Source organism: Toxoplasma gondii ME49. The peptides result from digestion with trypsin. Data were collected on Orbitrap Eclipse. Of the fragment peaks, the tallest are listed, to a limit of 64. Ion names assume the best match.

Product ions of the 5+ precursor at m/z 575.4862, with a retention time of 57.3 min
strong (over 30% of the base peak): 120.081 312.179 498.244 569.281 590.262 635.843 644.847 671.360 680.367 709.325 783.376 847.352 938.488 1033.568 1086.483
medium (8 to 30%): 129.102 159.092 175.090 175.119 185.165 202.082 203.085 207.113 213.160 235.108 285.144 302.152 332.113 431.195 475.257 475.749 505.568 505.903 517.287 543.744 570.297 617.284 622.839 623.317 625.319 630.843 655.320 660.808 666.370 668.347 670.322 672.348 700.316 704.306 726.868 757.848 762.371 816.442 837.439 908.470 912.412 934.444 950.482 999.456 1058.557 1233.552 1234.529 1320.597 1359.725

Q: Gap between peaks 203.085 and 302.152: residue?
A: With a residue mass of 99.068, valine (V) matches the gap of 99.067.

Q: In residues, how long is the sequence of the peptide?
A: Residues: 27.

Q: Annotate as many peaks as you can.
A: y1+ (175.119), y2+ (312.179), y4+ (498.244), y5+ (569.281), y5++ (285.144), y6+ (668.347), y7+ (783.376), y8+ (912.412), y9+ (999.456), y10+ (1086.483), y10++ (543.744), y11+ (1233.552), y11++ (617.284), y12+ (1320.597), y12++ (660.808), y13++ (709.325), y14++ (757.848), y14+++ (505.568), b2+ (203.085), b3+ (302.152), b4+ (431.195), b7+ (837.439), b9+ (1033.568), b9++ (517.287), b12++ (644.847), b13+ (1359.725), b13++ (680.367), y13-H2O++ (700.316), b12-H2O++ (635.843), b13-H2O++ (671.360), a2+ (175.090), internal SF-CO (207.113), internal SF (235.108), imm. F (120.081), y14+++ 13C (505.903)

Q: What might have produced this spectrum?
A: MAVEIHRPVPGTAPPSFSSEDVAGEHR [99%]

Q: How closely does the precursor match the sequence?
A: Calculated m/z 575.4858 implies an error of +0.7 ppm.

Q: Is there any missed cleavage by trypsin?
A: No.

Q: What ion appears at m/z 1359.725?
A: The m/z 1359.725 peak is b13+, meaning the first 13 residues (MAVEIHRPVPGTA), charge 1+.